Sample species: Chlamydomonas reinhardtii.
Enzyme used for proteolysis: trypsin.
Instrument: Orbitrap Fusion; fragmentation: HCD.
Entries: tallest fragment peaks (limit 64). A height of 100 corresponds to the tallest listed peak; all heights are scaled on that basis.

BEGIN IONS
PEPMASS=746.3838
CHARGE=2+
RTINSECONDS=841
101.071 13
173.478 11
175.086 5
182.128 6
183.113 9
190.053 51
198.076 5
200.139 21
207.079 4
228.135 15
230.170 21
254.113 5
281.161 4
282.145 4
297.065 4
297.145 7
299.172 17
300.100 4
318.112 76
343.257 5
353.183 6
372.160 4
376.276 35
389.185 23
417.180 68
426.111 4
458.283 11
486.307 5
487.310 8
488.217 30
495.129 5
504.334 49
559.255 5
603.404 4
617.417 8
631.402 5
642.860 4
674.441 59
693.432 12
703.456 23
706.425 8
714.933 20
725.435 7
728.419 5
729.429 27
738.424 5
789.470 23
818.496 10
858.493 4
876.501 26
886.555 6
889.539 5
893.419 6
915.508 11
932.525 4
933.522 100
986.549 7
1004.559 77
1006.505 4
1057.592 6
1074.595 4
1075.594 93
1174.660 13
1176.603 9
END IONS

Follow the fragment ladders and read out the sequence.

Precursor: m/z 746.3838; charge: 2+; neutral mass: 1490.753 Da.

The y series is read from the C-terminus and starts from water plus a proton (19.018):
y1 376.276: +357.258 = K(+229.16)
y2 504.334: +128.058 = Q
y3 617.417: +113.083 = L/I
y4 674.441: +57.024 = G
y5 789.470: +115.029 = D
y6 876.501: +87.031 = S
y7 933.522: +57.021 = G
y8 1004.559: +71.037 = A
y9 1075.594: +71.035 = A
y10 1174.660: +99.066 = V
The whole peptide (MH+) lies 317.10 above the last y ion, matching tentatively M + W, order unknown

Reading the b ions from the N-terminus, with a proton (1.007) as the start:
b1 190.053: +189.046 = M(+15.99) with the terminal +42.01
b2 318.112: +128.059 = Q
b3 417.180: +99.068 = V
b4 488.217: +71.037 = A
b5 559.255: +71.038 = A

Match = [Acetyl]-M[Oxidation]QVAAGSDGIQK[TMT6plex], mass (calc.) = 1490.760 Da. Caveat: nothing in these steps tells L from I.

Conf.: probable
What each peak is: {"y7": 933.522, "y9": 1075.594, "y8": 1004.559, "b2": 318.112, "b3": 417.180, "y4": 674.441, "b1": 190.053, "y2": 504.334, "y1": 376.276, "b4": 488.217, "y6": 876.501, "a3": 389.185, "y5": 789.470, "QV-CO internal": 200.139, "cleaved tag": 230.170, "QVA internal": 299.172, "QV internal": 228.135, "y10": 1174.660, "immonium Q": 101.071, "y7-H2O": 915.508, "y2-NH3": 487.310, "y3": 617.417, "y8-H2O": 986.549, "y9-H2O": 1057.592, "b3-CH4SO": 353.183, "b5": 559.255, "b2-CH4SO": 254.113, "b2-H2O": 300.100, "y11-H2O 2+": 642.860, "y6-H2O": 858.493}